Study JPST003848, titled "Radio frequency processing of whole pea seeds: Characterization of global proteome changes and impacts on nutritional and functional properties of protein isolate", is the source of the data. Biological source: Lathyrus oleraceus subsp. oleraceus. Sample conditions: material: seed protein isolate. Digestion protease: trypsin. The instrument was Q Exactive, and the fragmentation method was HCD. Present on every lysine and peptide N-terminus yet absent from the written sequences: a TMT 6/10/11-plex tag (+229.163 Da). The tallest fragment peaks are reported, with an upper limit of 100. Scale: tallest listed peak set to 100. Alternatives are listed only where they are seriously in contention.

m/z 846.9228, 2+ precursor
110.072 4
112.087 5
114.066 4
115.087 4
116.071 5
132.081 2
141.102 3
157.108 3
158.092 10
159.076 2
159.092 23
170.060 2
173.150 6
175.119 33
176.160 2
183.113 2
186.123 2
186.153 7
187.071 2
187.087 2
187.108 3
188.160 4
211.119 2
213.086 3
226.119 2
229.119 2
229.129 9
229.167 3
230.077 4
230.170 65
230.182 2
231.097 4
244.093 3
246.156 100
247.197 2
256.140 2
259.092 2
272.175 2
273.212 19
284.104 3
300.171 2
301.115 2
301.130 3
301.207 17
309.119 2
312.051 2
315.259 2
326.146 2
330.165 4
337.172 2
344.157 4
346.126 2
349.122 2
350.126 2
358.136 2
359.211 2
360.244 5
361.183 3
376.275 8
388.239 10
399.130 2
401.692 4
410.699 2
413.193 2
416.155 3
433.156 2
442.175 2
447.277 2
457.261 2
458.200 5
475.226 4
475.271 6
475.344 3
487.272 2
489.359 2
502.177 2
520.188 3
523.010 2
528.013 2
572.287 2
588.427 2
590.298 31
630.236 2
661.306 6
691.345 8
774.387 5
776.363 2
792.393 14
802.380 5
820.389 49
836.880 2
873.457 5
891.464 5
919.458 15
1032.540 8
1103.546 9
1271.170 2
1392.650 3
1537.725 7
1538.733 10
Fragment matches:
- immonium R-NH3, 112.087
- y1-H2O+, 157.108
- y1-NH3+, 158.092
- internal-DA-CO, 159.076
- immonium W, 159.092
- y1+, 175.119
- internal-DA, 187.071
- internal-TE-H2O, 213.086
- internal-EV, 229.119
- y2-NH3+, 229.129
- internal-ND, 230.077
- cleaved tag, 230.170
- internal-TE, 231.097
- y2+, 246.156
- internal-LW-CO, 272.175
- a1+, 273.212
- internal-LW, 300.171
- internal-NDA, 301.115
- internal-WN, 301.130
- b1+, 301.207
- internal-TEV, 330.165
- y3-NH3+, 344.157
- internal-DTE, 346.126
- a2+, 360.244
- y3+, 361.183
- b2+, 388.239
- internal-WND, 416.155
- internal-SDTE, 433.156
- a3+, 447.277
- b3-H2O+, 457.261
- y4-NH3+, 458.200
- y4+, 475.226
- b3+, 475.271
- b4-H2O+, 572.287
- b4+, 590.298
- y5+, 661.306
- b5+, 691.345
- y6+, 774.387
- a6+, 792.393
- b6-H2O+, 802.380
- b6+, 820.389
- y7+, 873.457
- a7+, 891.464
- b7+, 919.458
- b8+, 1032.540
- y9+, 1103.546
- y12+, 1392.650
Top candidate: ASSDTEVLWNDAR 0.99
Modifications: only the fixed ones | Mass error: -0.4 ppm | Backbone bonds with an ion: 12 of 12 | Source protein: Eukaryotic translation initiation factor 3 subunit B (KIW84_051174, A0A9D4WLU4) | Taxon: Pisum sativum | Neutral mass: 1691.831 Da | Order not shown by the fragments: none